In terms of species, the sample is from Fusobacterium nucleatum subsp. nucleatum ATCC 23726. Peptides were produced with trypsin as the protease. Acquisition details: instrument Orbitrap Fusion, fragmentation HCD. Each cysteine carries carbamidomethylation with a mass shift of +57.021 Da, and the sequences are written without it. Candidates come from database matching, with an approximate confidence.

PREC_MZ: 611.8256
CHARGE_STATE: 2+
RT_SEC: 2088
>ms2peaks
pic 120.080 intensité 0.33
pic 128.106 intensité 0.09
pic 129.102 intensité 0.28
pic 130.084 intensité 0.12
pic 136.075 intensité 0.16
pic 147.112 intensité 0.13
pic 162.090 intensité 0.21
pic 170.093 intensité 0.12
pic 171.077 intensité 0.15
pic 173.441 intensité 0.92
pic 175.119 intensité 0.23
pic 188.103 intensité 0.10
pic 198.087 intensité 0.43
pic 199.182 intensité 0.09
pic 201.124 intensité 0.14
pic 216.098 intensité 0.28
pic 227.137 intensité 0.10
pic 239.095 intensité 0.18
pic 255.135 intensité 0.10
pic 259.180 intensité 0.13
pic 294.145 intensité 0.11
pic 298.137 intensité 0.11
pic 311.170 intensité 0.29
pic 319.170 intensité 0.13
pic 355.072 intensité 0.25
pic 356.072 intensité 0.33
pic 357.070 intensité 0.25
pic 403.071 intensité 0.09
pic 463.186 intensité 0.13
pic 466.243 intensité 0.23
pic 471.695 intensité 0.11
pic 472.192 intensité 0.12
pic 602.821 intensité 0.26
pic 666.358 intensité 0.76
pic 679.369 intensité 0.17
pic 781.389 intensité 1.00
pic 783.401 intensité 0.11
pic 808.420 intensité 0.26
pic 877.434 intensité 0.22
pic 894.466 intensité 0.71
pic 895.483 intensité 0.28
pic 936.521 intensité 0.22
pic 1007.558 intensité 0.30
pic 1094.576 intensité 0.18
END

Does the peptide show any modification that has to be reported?
The answer is no.

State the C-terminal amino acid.
That is arginine (R).

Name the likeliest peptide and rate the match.
- QSIIDSIFSGR (confidence 0.99)

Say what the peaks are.
| m/z | ion |
|---|---|
| 120.080 | F immonium |
| 175.119 | y1 |
| 188.103 | a2 |
| 198.087 | b2-H2O |
| 201.124 | int(SI) |
| 216.098 | b2 |
| 311.170 | b3-H2O |
| 319.170 | y3 |
| 466.243 | y4 |
| 602.821 | p-H2O^2+ |
| 666.358 | y6 |
| 781.389 | y7 |
| 877.434 | y8-NH3 |
| 894.466 | y8 |
| 1007.558 | y9 |
| 1094.576 | y10 |

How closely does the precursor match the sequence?
Calculated m/z 611.8250 implies an error of +1.1 ppm.

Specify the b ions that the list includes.
b2.